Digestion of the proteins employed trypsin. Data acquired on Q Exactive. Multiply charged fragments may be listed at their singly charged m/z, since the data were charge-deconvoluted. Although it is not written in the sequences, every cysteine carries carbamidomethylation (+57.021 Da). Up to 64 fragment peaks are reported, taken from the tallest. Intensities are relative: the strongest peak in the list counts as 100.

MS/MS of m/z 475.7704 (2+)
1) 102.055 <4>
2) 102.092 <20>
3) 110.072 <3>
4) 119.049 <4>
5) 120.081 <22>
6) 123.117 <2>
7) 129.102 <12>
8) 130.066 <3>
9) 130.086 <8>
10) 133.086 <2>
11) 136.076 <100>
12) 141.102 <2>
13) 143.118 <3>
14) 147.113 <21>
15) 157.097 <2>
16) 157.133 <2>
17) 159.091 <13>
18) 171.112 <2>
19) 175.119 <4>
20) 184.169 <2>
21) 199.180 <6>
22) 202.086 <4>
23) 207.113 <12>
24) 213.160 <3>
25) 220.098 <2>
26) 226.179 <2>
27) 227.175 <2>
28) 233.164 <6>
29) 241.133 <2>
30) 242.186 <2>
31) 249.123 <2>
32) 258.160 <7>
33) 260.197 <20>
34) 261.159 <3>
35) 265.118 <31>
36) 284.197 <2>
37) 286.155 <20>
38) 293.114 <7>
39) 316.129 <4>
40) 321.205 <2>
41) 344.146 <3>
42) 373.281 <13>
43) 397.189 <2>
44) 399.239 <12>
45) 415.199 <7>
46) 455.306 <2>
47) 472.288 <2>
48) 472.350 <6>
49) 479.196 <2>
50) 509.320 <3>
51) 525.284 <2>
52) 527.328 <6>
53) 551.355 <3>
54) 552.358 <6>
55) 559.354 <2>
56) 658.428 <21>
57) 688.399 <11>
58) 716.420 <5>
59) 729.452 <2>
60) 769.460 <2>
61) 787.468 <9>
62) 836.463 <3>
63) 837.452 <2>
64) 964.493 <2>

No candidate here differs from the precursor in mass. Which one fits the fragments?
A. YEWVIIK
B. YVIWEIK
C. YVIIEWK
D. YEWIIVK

Candidate A: YEWVIIK. For the b and y ions, the match counts are 8 for A, 4 for B, 3 for C and 6 for D.

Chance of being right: 0.99
Explained peaks:
immonium E	102.055
y1-H2O	129.102
y1-NH3	130.086
immonium Y	136.076
y1	147.113
immonium W	159.091
II-CO internal	199.180
VI internal	213.160
II internal	227.175
y2-H2O	242.186
WV-CO internal	258.160
y2	260.197
a2	265.118
WV internal	286.155
b2	293.114
EW internal	316.129
y5-NH3^2+	321.205
y3	373.281
EWV-H2O internal	397.189
WVI internal	399.239
EWV internal	415.199
y4	472.350
b3	479.196
y5	658.428
y6-H2O	769.460
y6	787.468